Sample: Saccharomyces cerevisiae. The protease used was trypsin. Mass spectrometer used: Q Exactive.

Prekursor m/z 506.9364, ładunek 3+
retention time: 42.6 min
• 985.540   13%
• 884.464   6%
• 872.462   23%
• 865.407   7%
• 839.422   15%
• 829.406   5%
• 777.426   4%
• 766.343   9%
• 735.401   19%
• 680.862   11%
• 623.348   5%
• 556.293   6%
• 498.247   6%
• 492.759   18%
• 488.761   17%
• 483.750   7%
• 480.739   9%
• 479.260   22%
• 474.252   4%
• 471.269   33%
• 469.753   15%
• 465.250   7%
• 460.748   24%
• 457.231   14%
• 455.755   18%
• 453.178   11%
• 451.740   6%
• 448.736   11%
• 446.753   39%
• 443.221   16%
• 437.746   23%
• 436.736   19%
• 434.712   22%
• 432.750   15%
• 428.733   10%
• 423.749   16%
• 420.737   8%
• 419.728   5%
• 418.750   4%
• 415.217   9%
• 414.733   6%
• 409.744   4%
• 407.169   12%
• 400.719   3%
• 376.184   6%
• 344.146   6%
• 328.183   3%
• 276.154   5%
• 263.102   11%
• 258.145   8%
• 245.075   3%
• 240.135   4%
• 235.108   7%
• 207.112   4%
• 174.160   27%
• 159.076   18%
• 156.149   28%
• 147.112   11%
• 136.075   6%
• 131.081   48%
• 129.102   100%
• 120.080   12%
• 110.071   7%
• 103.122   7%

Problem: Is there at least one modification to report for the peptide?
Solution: Negative.

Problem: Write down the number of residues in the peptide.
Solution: The peptide has 14 residues.

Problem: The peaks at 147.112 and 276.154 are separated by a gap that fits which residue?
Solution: The residue matching the gap of 129.042 is glutamate (E), residue mass 129.043.

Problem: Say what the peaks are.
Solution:
mz,ion
147.112,y1
276.154,y2
735.401,y7
872.462,y8
436.736,y8^2+
985.540,y9
623.348,y11^2+
680.862,y12^2+
159.076,b2
129.102,y1-H2O
258.145,y2-H2O
131.081,a2
376.184,internal DFI
110.071,imm H
120.080,imm F

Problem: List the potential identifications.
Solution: SADFIIHGGVFVEK
Match confidence: 99%

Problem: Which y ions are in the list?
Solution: y1, y2, y7, y8, y9, y11 and y12.

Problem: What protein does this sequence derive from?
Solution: Haze protective factor 1 (HPF1, Q05164), residues 375 to 388.

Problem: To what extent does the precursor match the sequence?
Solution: Calculated m/z 506.9366 implies an error of -0.3 ppm.